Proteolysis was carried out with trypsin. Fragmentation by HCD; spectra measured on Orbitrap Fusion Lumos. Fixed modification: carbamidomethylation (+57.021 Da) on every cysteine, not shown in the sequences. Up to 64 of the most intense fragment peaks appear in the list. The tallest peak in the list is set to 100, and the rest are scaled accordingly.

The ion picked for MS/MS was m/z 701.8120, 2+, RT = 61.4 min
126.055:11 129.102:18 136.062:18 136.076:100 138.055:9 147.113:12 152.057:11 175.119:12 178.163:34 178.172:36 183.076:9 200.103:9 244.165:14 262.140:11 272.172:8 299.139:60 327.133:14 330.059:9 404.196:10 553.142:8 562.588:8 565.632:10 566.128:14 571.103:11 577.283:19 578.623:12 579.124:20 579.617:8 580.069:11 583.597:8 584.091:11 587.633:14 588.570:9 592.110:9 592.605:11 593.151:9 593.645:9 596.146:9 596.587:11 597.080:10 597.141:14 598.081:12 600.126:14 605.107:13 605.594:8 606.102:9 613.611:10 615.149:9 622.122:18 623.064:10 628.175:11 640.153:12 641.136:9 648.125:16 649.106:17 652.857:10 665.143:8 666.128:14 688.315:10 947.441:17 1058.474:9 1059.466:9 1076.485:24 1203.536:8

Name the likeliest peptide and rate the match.
YYENQQSDLDK
Match probability: 0.99
Close rivals: nothing close

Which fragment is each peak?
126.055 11 unknown
129.102 18 y1-H2O
136.062 18 unknown
136.076 100 Imm-Y
138.055 9 unknown
147.113 12 y1
152.057 11 unknown
175.119 12 unknown
178.163 34 unknown
178.172 36 unknown
183.076 9 unknown
200.103 9 unknown
244.165 14 unknown
262.140 11 y2
272.172 8 unknown
299.139 60 a2
327.133 14 b2
330.059 9 unknown
404.196 10 unknown
553.142 8 unknown
562.588 8 unknown
565.632 10 unknown
566.128 14 unknown
571.103 11 unknown
577.283 19 y5
578.623 12 unknown
579.124 20 unknown
579.617 8 unknown
580.069 11 unknown
583.597 8 unknown
584.091 11 unknown
587.633 14 unknown
588.570 9 unknown
592.110 9 unknown
592.605 11 unknown
593.151 9 unknown
593.645 9 unknown
596.146 9 unknown
596.587 11 unknown
597.080 10 unknown
597.141 14 unknown
598.081 12 unknown
600.126 14 unknown
605.107 13 unknown
605.594 8 unknown
606.102 9 unknown
613.611 10 unknown
615.149 9 unknown
622.122 18 unknown
623.064 10 unknown
628.175 11 unknown
640.153 12 unknown
641.136 9 unknown
648.125 16 unknown
649.106 17 unknown
652.857 10 unknown
665.143 8 unknown
666.128 14 unknown
688.315 10 y6-NH3
947.441 17 y8
1058.474 9 y9-H2O
1059.466 9 y9-NH3
1076.485 24 y9
1203.536 8 unknown

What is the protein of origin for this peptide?
NADP-dependent malic enzyme, mitochondrial (Me3, Q8BMF3, Mus musculus), residues 96 to 106.

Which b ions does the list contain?
b2.

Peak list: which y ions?
y1, y2, y5, y8 and y9.